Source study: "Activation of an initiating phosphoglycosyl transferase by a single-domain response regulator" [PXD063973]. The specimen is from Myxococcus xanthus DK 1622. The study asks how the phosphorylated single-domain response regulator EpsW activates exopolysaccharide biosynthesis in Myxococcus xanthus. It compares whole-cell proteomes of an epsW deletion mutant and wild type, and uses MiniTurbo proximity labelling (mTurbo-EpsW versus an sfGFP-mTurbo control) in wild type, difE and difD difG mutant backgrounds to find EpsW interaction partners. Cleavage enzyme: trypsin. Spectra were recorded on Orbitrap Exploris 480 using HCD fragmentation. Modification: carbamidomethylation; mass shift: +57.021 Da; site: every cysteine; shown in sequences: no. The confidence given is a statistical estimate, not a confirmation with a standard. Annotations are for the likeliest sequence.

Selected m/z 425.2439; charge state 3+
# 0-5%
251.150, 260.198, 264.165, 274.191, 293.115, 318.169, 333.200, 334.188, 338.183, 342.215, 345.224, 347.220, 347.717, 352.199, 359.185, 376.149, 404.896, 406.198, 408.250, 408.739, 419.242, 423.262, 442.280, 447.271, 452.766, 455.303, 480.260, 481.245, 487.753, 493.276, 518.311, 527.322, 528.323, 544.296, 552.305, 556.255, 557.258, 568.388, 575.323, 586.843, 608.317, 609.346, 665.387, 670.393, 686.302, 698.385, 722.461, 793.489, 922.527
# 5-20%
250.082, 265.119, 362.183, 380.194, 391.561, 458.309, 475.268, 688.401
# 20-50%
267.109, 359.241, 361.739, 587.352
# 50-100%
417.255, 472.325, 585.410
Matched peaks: 260.198 -> y2 | 333.200 -> y5++ | 334.188 -> b3-H2O | 352.199 -> b3 | 391.561 -> y9+++ | 419.242 -> p-H2O+++ | 423.262 -> y3 | 452.766 -> y7-H2O++ | 481.245 -> b4 | 518.311 -> y8++ | 552.305 -> y4 | 586.843 -> y9++ | 609.346 -> b5 | 665.387 -> y5 | 793.489 -> y6 | 922.527 -> y7
Peptide: THIEKLEYLK (90%)
Modified residues: none | Molecular formula: C59H96N14O17 | Monoisotopic mass: 1272.7078 Da | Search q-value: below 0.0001 | From protein: DNA ligase (ligA, Q1D0P7) | Organism: Myxococcus xanthus | Neutral mass: 1272.710 Da